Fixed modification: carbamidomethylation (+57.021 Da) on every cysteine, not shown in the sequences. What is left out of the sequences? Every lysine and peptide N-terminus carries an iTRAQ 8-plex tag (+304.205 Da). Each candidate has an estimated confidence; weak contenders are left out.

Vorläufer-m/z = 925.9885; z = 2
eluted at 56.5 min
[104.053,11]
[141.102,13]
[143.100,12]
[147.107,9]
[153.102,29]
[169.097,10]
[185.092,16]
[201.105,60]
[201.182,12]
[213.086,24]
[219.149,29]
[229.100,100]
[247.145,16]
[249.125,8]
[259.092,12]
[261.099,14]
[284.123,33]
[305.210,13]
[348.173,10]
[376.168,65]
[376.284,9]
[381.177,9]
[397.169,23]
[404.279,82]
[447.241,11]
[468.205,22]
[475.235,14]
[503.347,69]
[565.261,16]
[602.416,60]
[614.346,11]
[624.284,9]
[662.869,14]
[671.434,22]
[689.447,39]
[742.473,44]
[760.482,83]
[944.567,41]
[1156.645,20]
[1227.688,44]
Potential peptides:
* VVVSAPSPDAPMFVM, probability 0.99
Elemental formula: C77[13C]7H135N18[15N]O23S2; Calculated mass: 1849.9625 Da; Share of listed intensity explained: 88%; Protein: glyceraldehyde-3-phosphate dehydrogenase (phosphorylating) (GAPDH, F8QMS9); Residues: 86-100; Species: Ctenopharyngodon idella; Neutral mass: 1849.962 Da; Termini: one end was not made by the enzyme; Order taken from the database: P6-S7, P8-D9, P11-F13, V14-M15
Labelled peaks: imm M (104.053) | internal-AP-CO (141.102) | internal-AP (169.097) | internal-PS (185.092) | internal-PM-CO (201.105) | internal-PD (213.086) | internal-FV-CO (219.149) | internal-PM (229.100) | internal-FV (247.145) | y2 (249.125) | internal-PDA (284.123) | whole tag (305.210) | internal-PMF (376.168) | a1 (376.284) | internal-PDAP (381.177) | internal-PSPD (397.169) | b1 (404.279) | internal-PSPDA (468.205) | internal-PMFV (475.235) | b2 (503.347) | internal-PSPDAP (565.261) | b3 (602.416) | y5 (624.284) | b4-H2O (671.434) | b4 (689.447) | b5-H2O (742.473) | b5 (760.482) | b7 (944.567) | b9 (1156.645) | b10 (1227.688)

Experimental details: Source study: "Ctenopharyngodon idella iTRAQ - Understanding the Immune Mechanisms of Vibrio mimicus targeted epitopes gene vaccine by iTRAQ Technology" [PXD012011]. The specimen is from Ctenopharyngodon idella. Proteins were digested with trypsin. What were the spectra measured on? Q Exactive.